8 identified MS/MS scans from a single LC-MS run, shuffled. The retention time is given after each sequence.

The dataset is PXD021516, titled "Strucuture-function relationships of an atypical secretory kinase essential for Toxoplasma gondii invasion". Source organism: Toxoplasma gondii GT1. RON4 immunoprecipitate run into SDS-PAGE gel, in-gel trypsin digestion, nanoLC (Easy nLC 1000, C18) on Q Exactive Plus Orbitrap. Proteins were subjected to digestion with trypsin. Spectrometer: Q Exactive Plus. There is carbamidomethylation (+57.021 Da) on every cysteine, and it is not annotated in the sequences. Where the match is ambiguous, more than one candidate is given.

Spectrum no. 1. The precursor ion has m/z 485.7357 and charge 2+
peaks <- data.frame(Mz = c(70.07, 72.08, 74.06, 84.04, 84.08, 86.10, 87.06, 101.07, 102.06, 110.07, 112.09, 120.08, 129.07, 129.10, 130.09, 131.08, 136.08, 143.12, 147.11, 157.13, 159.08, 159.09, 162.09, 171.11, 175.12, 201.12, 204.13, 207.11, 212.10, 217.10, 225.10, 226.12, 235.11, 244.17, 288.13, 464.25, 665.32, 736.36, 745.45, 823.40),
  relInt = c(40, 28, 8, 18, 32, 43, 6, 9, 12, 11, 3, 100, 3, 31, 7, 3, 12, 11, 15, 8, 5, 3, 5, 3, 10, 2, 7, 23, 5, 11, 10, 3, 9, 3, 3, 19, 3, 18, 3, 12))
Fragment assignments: y1+ at 147.11 | y2+ at 204.13 | y4+ at 464.25 | y6+ at 665.32 | y7+ at 736.36 | y8+ at 823.40 | b2+ at 235.11 | y1-H2O+ at 129.10 | y1-NH3+ at 130.09 | b2-H2O+ at 217.10 | b3-H2O+ at 288.13 | a2+ at 207.11 | internal-SA-CO at 131.08 | internal-SA at 159.08 | internal-NP at 212.10 | P immonium at 70.07 | K-NH3 immonium at 84.08 | N immonium at 87.06 | F immonium at 120.08 | Y immonium at 136.08
Peptide matches:
1. FSASNPYGK - confident
Recorded at 25.6 min

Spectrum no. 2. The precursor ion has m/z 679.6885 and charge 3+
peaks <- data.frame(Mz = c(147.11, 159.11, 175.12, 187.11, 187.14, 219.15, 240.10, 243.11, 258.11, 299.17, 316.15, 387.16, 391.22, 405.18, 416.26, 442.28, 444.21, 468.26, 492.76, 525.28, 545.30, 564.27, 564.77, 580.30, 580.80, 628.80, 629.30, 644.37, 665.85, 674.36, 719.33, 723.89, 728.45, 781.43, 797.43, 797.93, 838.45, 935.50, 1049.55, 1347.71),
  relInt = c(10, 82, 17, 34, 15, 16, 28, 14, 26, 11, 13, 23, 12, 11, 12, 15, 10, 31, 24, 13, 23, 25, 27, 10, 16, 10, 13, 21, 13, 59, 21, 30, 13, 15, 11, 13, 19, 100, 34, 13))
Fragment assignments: y1+ at 175.12 | y4+ at 416.26 | y5+ at 545.30 | y6+ at 644.37 | y7+ at 781.43 | y7++ at 391.22 | y8+ at 838.45 | y9+ at 935.50 | y9++ at 468.26 | y10+ at 1049.55 | y10++ at 525.28 | y13+ at 1347.71 | y13++ at 674.36 | y14++ at 723.89 | y15++ at 797.43 | b2+ at 187.11 | b3+ at 316.15 | b4+ at 444.21 | y11-H2O++ at 580.30 | y11-NH3++ at 580.80 | y13-NH3++ at 665.85 | a2+ at 159.11 | internal-EQ-H2O at 240.10 | internal-QN at 243.11 | internal-EQ at 258.11 | internal-GLQ at 299.17 | internal-EQF-H2O at 387.16 | internal-EQF at 405.18 | y15++ 13C at 797.93
Peptide matches:
1. SVEQFVGLQNPGHVEAVAR - confident
Recorded at 39.5 min

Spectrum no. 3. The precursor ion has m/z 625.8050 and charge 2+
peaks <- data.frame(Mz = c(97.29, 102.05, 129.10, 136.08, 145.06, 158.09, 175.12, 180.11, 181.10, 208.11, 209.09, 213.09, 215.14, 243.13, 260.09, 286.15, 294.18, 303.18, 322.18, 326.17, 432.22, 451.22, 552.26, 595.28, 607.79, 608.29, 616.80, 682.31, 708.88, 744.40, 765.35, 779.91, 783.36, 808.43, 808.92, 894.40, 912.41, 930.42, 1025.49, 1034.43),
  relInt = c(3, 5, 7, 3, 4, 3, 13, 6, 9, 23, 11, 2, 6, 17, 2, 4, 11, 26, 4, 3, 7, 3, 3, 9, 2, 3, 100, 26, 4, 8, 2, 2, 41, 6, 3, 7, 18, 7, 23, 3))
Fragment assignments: y1+ at 175.12 | y2+ at 303.18 | y3+ at 432.22 | y4+ at 595.28 | y5+ at 682.31 | y6+ at 783.36 | y7+ at 912.41 | y8+ at 1025.49 | y1-NH3+ at 158.09 | y2-NH3+ at 286.15 | y6-H2O+ at 765.35 | y7-H2O+ at 894.40 | b2-H2O+ at 208.11 | b2-NH3+ at 209.09 | b3-NH3+ at 322.18 | b4-NH3+ at 451.22 | b5-NH3+ at 552.26 | b8-H2O+ at 930.42 | prec-H2O++ at 616.80 | internal-LE-CO at 215.14 | internal-LE at 243.13 | E immonium at 102.05 | Y immonium at 136.08
Peptide matches:
1. QPLETSYEQR - confident
Recorded at 25.0 min

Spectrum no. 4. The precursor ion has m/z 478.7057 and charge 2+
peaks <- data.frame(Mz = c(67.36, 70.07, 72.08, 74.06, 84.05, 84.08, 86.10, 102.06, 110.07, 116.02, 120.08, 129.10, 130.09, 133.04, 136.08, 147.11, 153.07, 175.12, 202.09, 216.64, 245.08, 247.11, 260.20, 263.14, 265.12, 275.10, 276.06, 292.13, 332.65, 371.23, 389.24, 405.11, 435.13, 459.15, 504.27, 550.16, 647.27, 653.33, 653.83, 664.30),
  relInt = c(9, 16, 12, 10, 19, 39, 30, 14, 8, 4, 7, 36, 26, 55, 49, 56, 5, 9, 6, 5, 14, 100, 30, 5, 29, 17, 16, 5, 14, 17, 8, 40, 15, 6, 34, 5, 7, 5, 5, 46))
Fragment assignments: y1+ at 147.11 | y2+ at 260.20 | y3+ at 389.24 | y4+ at 504.27 | y5+ at 664.30 | y5++ at 332.65 | y1-H2O+ at 129.10 | y1-NH3+ at 130.09 | y3-H2O+ at 371.23 | y5-NH3+ at 647.27 | b2-H2O+ at 275.10 | b3-H2O+ at 435.13 | b4-H2O+ at 550.16 | a1+ at 102.06 | a2+ at 265.12 | internal-DE at 245.08 | internal-CD at 276.06 | internal-CDE at 405.11 | E-H2O immonium at 84.05 | K-NH3 immonium at 84.08 | L/I immonium at 86.10 | C(cam) immonium at 133.04 | Y immonium at 136.08
Peptide matches:
1. EYCDEIK - confident
Recorded at 23.0 min

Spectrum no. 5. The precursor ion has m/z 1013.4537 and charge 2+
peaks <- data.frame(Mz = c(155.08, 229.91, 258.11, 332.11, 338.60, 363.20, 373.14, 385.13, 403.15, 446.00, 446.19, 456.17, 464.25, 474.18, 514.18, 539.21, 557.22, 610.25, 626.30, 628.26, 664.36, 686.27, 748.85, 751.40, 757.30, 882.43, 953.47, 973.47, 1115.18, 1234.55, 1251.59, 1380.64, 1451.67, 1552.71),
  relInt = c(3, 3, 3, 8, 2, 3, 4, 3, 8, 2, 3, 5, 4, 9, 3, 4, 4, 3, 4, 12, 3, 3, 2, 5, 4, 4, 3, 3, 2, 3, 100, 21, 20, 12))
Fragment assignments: y3+ at 363.20 | y4+ at 464.25 | y6+ at 664.36 | y7+ at 751.40 | y8+ at 882.43 | y9+ at 953.47 | y12+ at 1251.59 | y12++ at 626.30 | y13+ at 1380.64 | y14+ at 1451.67 | y15+ at 1552.71 | b3+ at 332.11 | b4+ at 403.15 | b5+ at 474.18 | y12-NH3+ at 1234.55 | b4-H2O+ at 385.13 | b5-H2O+ at 456.17 | b6-H2O+ at 557.22 | b7-H2O+ at 628.26 | b8-H2O+ at 757.30 | a5+ at 446.19 | internal-DAA at 258.11 | internal-DDAA at 373.14
Peptide matches:
1. TDDAATAEPSNAMSSLTSTR - confident
Recorded at 36.7 min

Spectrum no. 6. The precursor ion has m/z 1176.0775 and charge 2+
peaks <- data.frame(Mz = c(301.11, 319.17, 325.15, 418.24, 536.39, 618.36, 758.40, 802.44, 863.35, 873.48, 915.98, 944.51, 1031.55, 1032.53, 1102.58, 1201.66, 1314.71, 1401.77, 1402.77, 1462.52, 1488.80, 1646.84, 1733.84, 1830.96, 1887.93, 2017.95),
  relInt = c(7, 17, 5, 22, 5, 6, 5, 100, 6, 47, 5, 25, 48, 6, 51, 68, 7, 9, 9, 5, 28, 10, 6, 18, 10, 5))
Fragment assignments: y3+ at 319.17 | y4+ at 418.24 | y6+ at 618.36 | y8+ at 802.44 | y9+ at 873.48 | y10+ at 944.51 | y11+ at 1031.55 | y12+ at 1102.58 | y13+ at 1201.66 | y15+ at 1401.77 | y16+ at 1488.80 | y20+ at 1830.96 | y20++ at 915.98 | b4+ at 301.11 | b10+ at 863.35 | y15+ 13C at 1402.77
Peptide matches:
1. DGGAYGPSGTSSIVASAAPSTVVSGR - confident
Recorded at 41.1 min

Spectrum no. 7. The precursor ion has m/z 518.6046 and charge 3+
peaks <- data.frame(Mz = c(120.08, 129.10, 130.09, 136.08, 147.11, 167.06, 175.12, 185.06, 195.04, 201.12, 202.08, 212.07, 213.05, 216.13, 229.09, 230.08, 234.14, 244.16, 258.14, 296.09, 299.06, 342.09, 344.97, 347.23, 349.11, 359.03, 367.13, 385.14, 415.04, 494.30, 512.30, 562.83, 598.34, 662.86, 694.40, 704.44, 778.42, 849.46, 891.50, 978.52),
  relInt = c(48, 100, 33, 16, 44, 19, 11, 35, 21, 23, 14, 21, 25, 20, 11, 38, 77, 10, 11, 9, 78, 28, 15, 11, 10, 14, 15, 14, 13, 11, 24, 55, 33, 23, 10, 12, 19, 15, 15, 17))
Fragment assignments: y1+ at 147.11 | y2+ at 234.14 | y3+ at 347.23 | y4+ at 494.30 | y6+ at 704.44 | y8++ at 512.30 | y9++ at 562.83 | y10++ at 598.34 | y11++ at 662.86 | b2+ at 230.08 | y1-H2O+ at 129.10 | y1-NH3+ at 130.09 | y2-H2O+ at 216.13 | b2-H2O+ at 212.07 | b2-NH3+ at 213.05 | b3-NH3+ at 342.09 | a2+ at 202.08 | internal-IS at 201.12 | F immonium at 120.08 | Y immonium at 136.08
Peptide matches:
1. DNEATYRPIFISK - confident
Recorded at 37.1 min

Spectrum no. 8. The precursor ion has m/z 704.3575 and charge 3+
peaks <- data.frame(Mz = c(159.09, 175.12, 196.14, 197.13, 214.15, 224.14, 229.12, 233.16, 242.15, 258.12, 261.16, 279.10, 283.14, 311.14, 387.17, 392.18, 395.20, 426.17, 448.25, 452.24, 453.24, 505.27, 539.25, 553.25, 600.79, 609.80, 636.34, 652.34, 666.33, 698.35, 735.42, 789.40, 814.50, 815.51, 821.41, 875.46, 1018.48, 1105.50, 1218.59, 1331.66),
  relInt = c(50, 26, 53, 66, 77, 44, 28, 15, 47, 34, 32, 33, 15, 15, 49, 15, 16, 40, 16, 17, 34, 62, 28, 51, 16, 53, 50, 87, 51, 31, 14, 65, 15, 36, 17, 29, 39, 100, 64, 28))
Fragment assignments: y1+ at 175.12 | y4+ at 448.25 | y5+ at 505.27 | y6+ at 652.34 | y7+ at 789.40 | y7++ at 395.20 | y9+ at 1018.48 | y10+ at 1105.50 | y10++ at 553.25 | y11+ at 1218.59 | y11++ at 609.80 | y12+ at 1331.66 | y12++ at 666.33 | y14++ at 821.41 | b2+ at 242.15 | y11-H2O++ at 600.79 | b2-H2O+ at 224.14 | b4-H2O+ at 452.24 | b4-NH3+ at 453.24 | b7-H2O+ at 875.46 | a2+ at 214.15 | prec-H2O+++ at 698.35 | internal-ID at 229.12 | internal-FL-CO at 233.16 | internal-FL at 261.16 | internal-DY at 279.10 | internal-YF-CO at 283.14 | internal-YF at 311.14 | internal-IDY at 392.18 | internal-DYF at 426.17 | internal-IDYF at 539.25
Peptide matches:
1. QLIDYFLLSNDHFGSVSR - confident
Recorded at 54.4 min